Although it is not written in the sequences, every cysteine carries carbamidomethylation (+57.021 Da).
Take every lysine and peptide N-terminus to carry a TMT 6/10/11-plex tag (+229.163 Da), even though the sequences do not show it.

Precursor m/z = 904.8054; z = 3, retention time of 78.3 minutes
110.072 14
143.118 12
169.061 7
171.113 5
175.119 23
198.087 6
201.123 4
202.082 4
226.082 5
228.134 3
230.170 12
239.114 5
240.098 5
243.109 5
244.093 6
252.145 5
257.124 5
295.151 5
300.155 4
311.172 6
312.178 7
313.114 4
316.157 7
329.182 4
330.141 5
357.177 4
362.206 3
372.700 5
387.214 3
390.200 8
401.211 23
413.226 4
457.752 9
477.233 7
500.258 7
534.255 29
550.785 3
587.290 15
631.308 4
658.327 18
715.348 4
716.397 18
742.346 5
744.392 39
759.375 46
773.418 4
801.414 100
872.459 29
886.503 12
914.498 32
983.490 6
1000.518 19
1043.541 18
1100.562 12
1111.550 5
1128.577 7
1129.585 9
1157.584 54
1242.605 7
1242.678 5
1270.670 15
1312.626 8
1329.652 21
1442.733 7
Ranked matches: {"CSGPLGIEGGIISNQQITASSTHR": "99%"}
Mods: only the fixed ones
Formula: C110[13C]4H191N34[15N]O39S
Intensity explained: 88%
Cleavages seen: 22 of 23
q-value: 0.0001
Measured neutral mass: 2711.394 Da
Order not fixed by the main ion series: S13-N14
Ions assigned: [(110.072, "imm(H)"), (143.118, "internal-LG-CO"), (171.113, "internal-LG"), (175.119, "y1"), (201.123, "internal-IS"), (202.082, "internal-SN"), (226.082, "internal-EGG-H2O"), (228.134, "internal-GGI"), (230.170, "tag ion"), (239.114, "internal-TH"), (243.109, "internal-NQ"), (244.093, "internal-EGG"), (257.124, "internal-QQ"), (295.151, "y2-NH3"), (300.155, "internal-GIE"), (312.178, "y2"), (330.141, "internal-SNQ"), (357.177, "internal-GIEG"), (362.206, "a1"), (390.200, "b1"), (413.226, "y3"), (477.233, "b2"), (500.258, "y4"), (534.255, "b3"), (587.290, "y5"), (631.308, "b4"), (658.327, "y6"), (716.397, "a5"), (742.346, "y7-NH3"), (744.392, "b5"), (759.375, "y7"), (773.418, "a6"), (801.414, "b6"), (872.459, "y8"), (886.503, "a7"), (914.498, "b7"), (983.490, "y9-NH3"), (1000.518, "y9"), (1043.541, "b8"), (1100.562, "b9"), (1111.550, "y10-NH3"), (1128.577, "y10"), (1129.585, "a10"), (1157.584, "b10"), (1242.678, "a11"), (1270.670, "b11"), (1312.626, "y12-NH3"), (1329.652, "y12"), (1442.733, "y13")]

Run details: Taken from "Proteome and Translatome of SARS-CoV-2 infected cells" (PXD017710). Source species: Homo sapiens. The sample: run type: fraction series; material: cells; fraction: 8. Digestion enzyme: trypsin. MS instrument: Q Exactive HF | fragmentation: HCD.